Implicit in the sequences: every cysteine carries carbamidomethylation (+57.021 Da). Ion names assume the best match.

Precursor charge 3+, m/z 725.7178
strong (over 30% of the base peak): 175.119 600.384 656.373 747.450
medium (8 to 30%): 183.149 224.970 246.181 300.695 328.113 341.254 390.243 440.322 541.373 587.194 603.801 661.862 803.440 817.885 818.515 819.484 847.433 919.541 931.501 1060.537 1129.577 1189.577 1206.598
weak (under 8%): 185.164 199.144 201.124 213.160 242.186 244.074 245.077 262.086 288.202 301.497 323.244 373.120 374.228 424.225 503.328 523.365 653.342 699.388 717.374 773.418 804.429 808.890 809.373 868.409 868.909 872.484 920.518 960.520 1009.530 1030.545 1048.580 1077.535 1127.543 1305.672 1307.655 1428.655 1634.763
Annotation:
| m/z | ion |
|---|---|
| 175.119 | y1 |
| 185.164 | internal IV-CO |
| 199.144 | internal VV |
| 201.124 | internal VT |
| 213.160 | internal IV |
| 242.186 | b2 |
| 245.077 | internal DE |
| 300.695 | y5²⁺ |
| 323.244 | b3-H2O |
| 328.113 | internal PDD |
| 341.254 | b3 |
| 374.228 | y6²⁺ |
| 390.243 | y3 |
| 440.322 | b4 |
| 503.328 | y4 |
| 523.365 | b5-H2O |
| 541.373 | b5 |
| 587.194 | internal PDDGSD |
| 600.384 | y5 |
| 747.450 | y6 |
| 809.373 | y15-NH3²⁺ |
| 817.885 | y15²⁺ |
| 868.409 | y16²⁺ |
| 868.909 | y16²⁺ iso1 |
| 919.541 | y8 |
| 1048.580 | y9 |
| 1307.655 | y12 |
| 1634.763 | y15 |
Match: KIVVTPDDGSDETAFPISKR 50%; else KLVVTPDDGSDETAFPISKR 50%
Mass alone cannot separate the I and L versions.

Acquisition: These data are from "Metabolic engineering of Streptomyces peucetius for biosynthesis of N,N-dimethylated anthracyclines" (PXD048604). Sample species: Streptomyces peucetius subsp. caesius. Enzymatic digestion was performed using trypsin. Instrument: Q Exactive HF; fragmentation: HCD.